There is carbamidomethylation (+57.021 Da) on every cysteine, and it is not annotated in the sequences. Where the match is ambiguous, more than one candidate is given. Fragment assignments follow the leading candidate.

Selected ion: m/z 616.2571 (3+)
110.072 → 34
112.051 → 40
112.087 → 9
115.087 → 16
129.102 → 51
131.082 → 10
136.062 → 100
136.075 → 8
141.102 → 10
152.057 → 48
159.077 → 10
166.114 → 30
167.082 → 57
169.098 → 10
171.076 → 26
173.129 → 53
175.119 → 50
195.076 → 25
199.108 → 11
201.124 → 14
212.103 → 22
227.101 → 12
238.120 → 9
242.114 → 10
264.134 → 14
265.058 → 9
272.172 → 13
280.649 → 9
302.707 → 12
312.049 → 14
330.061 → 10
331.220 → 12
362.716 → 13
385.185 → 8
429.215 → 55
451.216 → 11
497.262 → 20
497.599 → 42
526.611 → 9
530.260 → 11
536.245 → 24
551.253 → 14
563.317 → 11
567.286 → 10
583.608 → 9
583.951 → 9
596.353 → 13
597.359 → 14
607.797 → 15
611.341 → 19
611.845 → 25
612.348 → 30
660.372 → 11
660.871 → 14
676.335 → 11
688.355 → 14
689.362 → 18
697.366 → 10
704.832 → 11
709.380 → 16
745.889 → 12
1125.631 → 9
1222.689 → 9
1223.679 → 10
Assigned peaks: 175.119 (y1 +R) | 331.220 (y2 +R) | 166.114 (y2 2+) | 280.649 (y4 2+ +ND) | 429.215 (y7 2+ +APE) | 551.253 (y9 2+ +ED) | 607.797 (y10 2+ +L) | 704.832 (y12 2+ +GH) | 385.185 (y6-NH3 2+) | 212.103 (b3-H3PO4) | 115.087 (a2) | 583.608 (precursor-H3PO4 3+) | 110.072 (immonium H) | 112.087 (immonium R-NH3)
Assignment: AAS[Phospho]EGHLEDAPENDRR
Confidence: 0.90
Other contenders: -
PTMs: phosphorylation on S3
Chemical formula: C70H112N25O32P
Share of listed intensity explained: 23%
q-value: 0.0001
Taxon: Neurospora crassa
Order not fixed by the main ion series: A1-E4, G5-H6, E8-D9, A10-E12, N13-D14

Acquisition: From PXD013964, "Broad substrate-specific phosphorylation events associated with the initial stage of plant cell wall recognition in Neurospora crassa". Taxonomy: Neurospora crassa. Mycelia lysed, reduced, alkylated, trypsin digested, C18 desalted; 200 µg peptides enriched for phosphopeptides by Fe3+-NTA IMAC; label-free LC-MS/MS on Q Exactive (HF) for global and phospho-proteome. Digestion enzyme: trypsin.